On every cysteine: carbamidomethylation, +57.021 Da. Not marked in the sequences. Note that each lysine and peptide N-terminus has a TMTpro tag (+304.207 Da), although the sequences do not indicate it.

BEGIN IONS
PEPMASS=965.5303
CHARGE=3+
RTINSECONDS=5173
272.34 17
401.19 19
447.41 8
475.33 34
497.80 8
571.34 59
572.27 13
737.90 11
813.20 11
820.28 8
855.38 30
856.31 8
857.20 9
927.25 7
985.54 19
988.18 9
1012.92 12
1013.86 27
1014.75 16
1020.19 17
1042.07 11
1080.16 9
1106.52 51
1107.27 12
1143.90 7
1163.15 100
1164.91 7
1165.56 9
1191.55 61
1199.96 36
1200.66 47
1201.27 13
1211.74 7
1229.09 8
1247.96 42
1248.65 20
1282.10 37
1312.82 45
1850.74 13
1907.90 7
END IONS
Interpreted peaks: 1191.55 b18²⁺, 571.34 y5, 1106.52 b16²⁺, 1200.66 y10-NH3, 1247.96 b19²⁺, 475.33 b2, 855.38 b5, 401.19 y3, 272.34 y2, 813.20 y7, 1042.07 b15²⁺, 1165.56 a8, 447.41 a2, 856.31 b5 iso1
Ranking: {"GLPPWPQLNQLEQYLEIGLEPR": 0.90}
Modified residues: only the fixed ones; Share of listed intensity explained: 46%; Backbone bonds with an ion: 8 of 21; Protein: Carboxylesterase 3A (Ces3a, Q63880); Position in protein: 513-534; Species: Mus musculus; Observed mass: 2893.569 Da; Residues whose order the peaks leave open: G1-L2, P3-W5, P6-L15, P21-R22

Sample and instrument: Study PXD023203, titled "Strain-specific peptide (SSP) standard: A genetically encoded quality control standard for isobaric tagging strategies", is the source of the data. The origin of the sample is Mus musculus. Conditions of this sample: material: liver; mixed channels: liver from 8 mouse strains (129S1/SvImJ, A/J, C57BL/6J, CAST/EiJ, NOD/ShiLtJ, NZO/HlLtJ, PWK/PhJ, WSB/EiJ). Cleaved with trypsin. Tandem mass spectra were obtained on Orbitrap Eclipse by means of CID fragmentation. Fragment m/z values are accurate only to about 0.5.